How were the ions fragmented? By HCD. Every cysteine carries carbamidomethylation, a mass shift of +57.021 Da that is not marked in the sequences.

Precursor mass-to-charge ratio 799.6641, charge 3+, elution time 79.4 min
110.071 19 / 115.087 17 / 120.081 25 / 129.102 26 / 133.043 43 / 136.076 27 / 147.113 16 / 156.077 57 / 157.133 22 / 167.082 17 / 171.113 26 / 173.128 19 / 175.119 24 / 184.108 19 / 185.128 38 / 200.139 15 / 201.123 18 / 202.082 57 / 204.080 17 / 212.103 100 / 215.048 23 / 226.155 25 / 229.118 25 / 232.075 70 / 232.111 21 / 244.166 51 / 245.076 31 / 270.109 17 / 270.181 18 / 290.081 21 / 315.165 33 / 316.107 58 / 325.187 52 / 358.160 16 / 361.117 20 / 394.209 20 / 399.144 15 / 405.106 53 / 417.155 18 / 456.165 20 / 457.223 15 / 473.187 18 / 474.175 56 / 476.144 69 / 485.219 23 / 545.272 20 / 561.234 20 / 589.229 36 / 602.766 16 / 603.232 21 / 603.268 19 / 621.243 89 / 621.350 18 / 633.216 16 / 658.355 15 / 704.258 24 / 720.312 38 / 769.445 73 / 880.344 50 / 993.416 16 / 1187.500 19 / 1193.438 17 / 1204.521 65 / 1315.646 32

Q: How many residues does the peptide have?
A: Residues: 20.

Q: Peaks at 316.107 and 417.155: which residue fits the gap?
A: Spacing 101.048 -> threonine (T), residue mass 101.048.

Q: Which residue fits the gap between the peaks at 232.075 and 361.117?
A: The difference is 129.042, which corresponds to glutamate (E), residue mass 129.043.

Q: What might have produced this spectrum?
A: ACEDIDECSLPNICVFGTCH (confident, 99%)

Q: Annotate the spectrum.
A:
110.071: immonium H
120.081: immonium F
133.043: immonium C(cam)
156.077: y1
173.128: int. SL-CO
184.108: int. PN-CO
201.123: int. SL
204.080: a2
212.103: int. PN
229.118: int. DI
232.075: b2
245.076: int. ED
290.081: int. CE
316.107: y2
325.187: int. LPN
358.160: int. EDI
361.117: b3
399.144: y3-H2O
405.106: int. CED
417.155: y3
456.165: y4-H2O
473.187: int. EDID
474.175: y4
476.144: b4
485.219: int. PNIC
561.234: a5
589.229: b5
602.766: y10++
603.232: y5-H2O
603.268: y10++ M+1
621.243: y5
704.258: b6
720.312: y6
880.344: y7
1187.500: y10-NH3
1193.438: b10
1204.521: y10

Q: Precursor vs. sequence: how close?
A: Referenced to the computed m/z of 799.6587, the error is +6.8 ppm.

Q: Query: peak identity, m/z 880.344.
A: The m/z 880.344 peak is y7, meaning the last 7 residues (CVFGTCH), charge 1+.

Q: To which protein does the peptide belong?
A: Fibrillin-1 (FBN1, P35555), residues 1443 to 1462.

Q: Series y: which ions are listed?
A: y1, y2, y3, y4, y5, y6, y7 and y10.